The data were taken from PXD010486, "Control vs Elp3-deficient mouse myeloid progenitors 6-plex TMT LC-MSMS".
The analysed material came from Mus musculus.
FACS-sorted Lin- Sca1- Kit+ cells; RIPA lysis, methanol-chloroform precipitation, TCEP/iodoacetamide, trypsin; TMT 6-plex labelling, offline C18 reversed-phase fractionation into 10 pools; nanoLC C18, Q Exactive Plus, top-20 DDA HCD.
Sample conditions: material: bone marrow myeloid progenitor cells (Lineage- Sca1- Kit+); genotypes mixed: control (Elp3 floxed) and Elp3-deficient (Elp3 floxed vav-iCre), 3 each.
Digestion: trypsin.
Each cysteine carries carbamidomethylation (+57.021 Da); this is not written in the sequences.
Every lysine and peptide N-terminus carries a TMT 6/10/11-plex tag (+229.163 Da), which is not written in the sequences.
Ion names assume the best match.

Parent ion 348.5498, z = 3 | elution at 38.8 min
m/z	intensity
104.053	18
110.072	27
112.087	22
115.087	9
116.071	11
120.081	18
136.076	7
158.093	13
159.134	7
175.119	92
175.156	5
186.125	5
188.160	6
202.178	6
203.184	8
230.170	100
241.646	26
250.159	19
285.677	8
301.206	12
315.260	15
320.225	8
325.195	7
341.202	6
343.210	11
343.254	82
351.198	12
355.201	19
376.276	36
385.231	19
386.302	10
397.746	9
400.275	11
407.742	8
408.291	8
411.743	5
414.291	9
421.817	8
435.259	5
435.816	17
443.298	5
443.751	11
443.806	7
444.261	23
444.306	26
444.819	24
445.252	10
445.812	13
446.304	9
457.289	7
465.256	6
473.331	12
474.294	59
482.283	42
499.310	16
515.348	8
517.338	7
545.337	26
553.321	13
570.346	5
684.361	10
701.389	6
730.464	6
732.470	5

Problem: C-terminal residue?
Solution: R = arginine.

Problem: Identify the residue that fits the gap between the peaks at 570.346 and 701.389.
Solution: Between the peaks lies a gap of 131.043, matching methionine (M), for which the residue mass is 131.040.

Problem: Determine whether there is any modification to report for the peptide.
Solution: Nope.

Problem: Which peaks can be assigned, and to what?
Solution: 230.170: whole tag, 175.119: y1, 343.254: b1, 474.294: b2, 482.283: y4-NH3, 241.646: y4-NH3 2+, 545.337: b3, 112.087: Imm-R-NH3, 385.231: y3-NH3, 250.159: y4 2+, 104.053: Imm-M, 499.310: y4, 315.260: a1, 553.321: y5-NH3, 158.093: y1-NH3, 351.198: y6 2+, 684.361: y6-NH3, 446.304: a2, 285.677: y5 2+, 325.195: int(PAR), 517.338: a3, 701.389: y6, 435.259: b6 2+, 570.346: y5

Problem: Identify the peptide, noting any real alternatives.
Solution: LMAPARR - 0.90

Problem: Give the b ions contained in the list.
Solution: b1, b2, b3 and b6.

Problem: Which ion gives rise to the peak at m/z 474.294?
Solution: m/z 474.294 corresponds to b2, i.e. the first 2 residues (LM), charge 1+.

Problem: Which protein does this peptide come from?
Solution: DNA polymerase delta catalytic subunit (Pold1, P52431), residues 217 to 223.